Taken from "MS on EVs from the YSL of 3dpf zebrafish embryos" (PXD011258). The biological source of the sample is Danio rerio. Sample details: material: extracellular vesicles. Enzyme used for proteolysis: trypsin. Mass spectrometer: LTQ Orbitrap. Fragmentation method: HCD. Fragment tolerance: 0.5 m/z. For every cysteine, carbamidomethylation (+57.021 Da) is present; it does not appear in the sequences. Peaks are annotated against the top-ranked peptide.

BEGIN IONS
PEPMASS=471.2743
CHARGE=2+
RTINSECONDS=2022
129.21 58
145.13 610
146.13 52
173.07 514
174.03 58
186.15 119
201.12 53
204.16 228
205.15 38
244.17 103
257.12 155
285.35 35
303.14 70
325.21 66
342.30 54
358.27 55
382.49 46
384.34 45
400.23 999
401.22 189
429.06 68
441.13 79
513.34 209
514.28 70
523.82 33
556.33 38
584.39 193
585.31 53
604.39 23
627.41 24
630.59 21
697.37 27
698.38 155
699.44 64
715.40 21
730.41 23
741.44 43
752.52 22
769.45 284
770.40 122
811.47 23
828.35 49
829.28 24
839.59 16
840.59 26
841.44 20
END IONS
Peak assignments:
ion	m/z
y3	400.23
y4	513.34
y5	584.39
y3 M+1	401.22
y4(2+)	257.12
b6	698.38
y2	244.17
b4	429.06
b6 M+1	699.44
b3	358.27
a2	201.12
y5 M+1	585.31
Rank 1: DLEAIRPK (65%) or ISNAPAQIK (5%) or something else (30%)
Another sequence also explains some of the peaks.
Observed mass: 940.534 Da